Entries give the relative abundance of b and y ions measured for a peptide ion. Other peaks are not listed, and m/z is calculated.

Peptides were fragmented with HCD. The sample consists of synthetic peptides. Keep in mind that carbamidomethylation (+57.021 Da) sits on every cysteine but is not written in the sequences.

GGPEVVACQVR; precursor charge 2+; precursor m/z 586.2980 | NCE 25
115.050 1 b2
175.119 8 y1
212.103 5 b3
274.187 4 y2
341.146 24 b4
366.695 1 y6^2+
402.246 5 y3
416.229 1 y7^2+
440.214 42 b5
529.277 61 y9^2+
539.282 20 b6
557.787 2 y10^2+
562.277 24 y4
610.320 8 b7
633.314 66 y5
732.382 100 y6
770.350 2 b8
831.451 31 y7
898.409 1 b9
960.493 6 y8
997.477 4 b10
1057.546 1 y9

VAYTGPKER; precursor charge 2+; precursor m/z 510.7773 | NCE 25
171.113 40 b2
175.119 36 y1
334.176 18 b3
344.193 23 y6^2+
423.721 15 b8^2+
425.725 100 y7^2+
461.243 61 y8^2+
492.245 15 b5
586.331 44 y5
687.378 41 y6
850.442 47 y7

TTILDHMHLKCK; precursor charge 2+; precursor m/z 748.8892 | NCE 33
147.113 11 y1
203.103 44 b2
307.143 100 y2
316.187 22 b3
429.271 3 b4
435.238 30 y3
475.232 4 b8^2+
477.244 17 y7^2+
534.758 6 y8^2+
544.298 8 b5
548.323 25 y4
591.300 23 y9^2+
595.821 7 b10^2+
647.842 23 y10^2+
675.836 12 b11^2+
681.357 19 b6
685.381 34 y5
698.365 12 y11^2+
812.397 22 b7
816.422 22 y6
949.456 29 b8
953.481 43 y7
1062.540 23 b9
1068.508 40 y8
1181.592 38 y9
1190.635 12 b10
1294.676 14 y10

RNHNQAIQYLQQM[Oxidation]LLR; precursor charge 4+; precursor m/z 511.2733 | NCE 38
175.119 31 y1
261.630 5 b4^2+
288.203 8 y2
325.660 60 b5^2+
361.178 100 b6^2+
401.287 12 y3
408.210 7 b3
417.720 29 b7^2+
481.749 53 b8^2+
522.253 8 b4
548.323 8 y4
563.281 8 b9^2+
650.312 6 b5
676.381 9 y5
721.349 16 b6
804.440 7 y6
834.433 27 b7
934.483 3 b15^2+
962.492 12 b8

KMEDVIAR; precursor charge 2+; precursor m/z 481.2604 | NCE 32
175.119 13 y1
246.156 4 y2
260.143 5 b2
359.240 7 y3
389.185 2 b3
417.213 1 y7^2+
458.309 28 y4
504.212 4 b4
573.336 22 y5
603.281 2 b5
702.378 77 y6
716.365 1 b6
787.402 1 b7
833.419 100 y7

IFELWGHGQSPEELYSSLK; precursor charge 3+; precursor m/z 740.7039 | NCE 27
147.113 5 y1
260.197 4 y2
261.160 53 b2
347.229 5 y3
390.202 30 b3
434.261 9 y4
503.286 6 b4
533.277 29 y9^2+
534.767 2 b9^2+
576.793 6 y10^2+
578.283 3 b10^2+
597.324 11 y5
689.366 3 b5
691.330 2 b12^2+
710.408 7 y6
737.862 14 y13^2+
755.852 2 b13^2+
766.373 26 y14^2+
839.451 9 y7
859.413 38 y15^2+
883.446 1 b7
915.955 42 y16^2+
968.494 5 y8
980.476 100 y17^2+
980.957 98 b17^2+
1054.010 49 y18^2+
1065.546 20 y9
1068.526 5 b9
1152.578 9 y10
1155.558 7 b10
1280.637 2 y11
1337.658 9 y12
1474.717 1 y13
1510.696 1 b13
1531.739 1 y14

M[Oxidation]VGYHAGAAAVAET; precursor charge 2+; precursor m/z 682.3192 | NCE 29
120.066 9 y1
247.111 6 b2
249.108 14 y2
304.133 2 b3
320.145 9 y3
402.179 4 b8^2+
419.214 2 y4
437.697 35 b9^2+
449.225 1 y10^2+
467.196 1 b4
473.216 100 b10^2+
490.251 1 y5
522.750 43 b11^2+
558.269 14 b12^2+
604.255 7 b5
608.801 1 y13^2+
622.790 2 b13^2+
675.292 8 b6
732.313 3 b7
803.350 9 b8
874.388 23 b9
945.425 92 b10
1044.493 48 b11
1115.530 31 b12
1117.527 2 y12
1244.573 2 b13

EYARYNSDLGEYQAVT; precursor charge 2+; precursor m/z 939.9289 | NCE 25
120.066 2 y1
219.134 10 y2
290.171 3 y3
293.113 2 b2
364.150 2 b3
418.230 7 y4
500.212 1 b8^2+
520.251 5 b4
556.754 2 b9^2+
581.293 5 y5
585.265 4 b10^2+
649.786 24 b11^2+
683.315 3 b5
731.318 17 b12^2+
767.357 2 y7
795.347 38 b13^2+
797.358 8 b6
830.866 100 b14^2+
880.400 13 b15^2+
884.390 5 b7
999.417 14 b8
1112.501 23 b9
1169.522 9 b10
1298.565 37 b11
1461.628 16 b12
1515.707 1 y13
1586.745 1 y14
1589.687 8 b13
1660.724 8 b14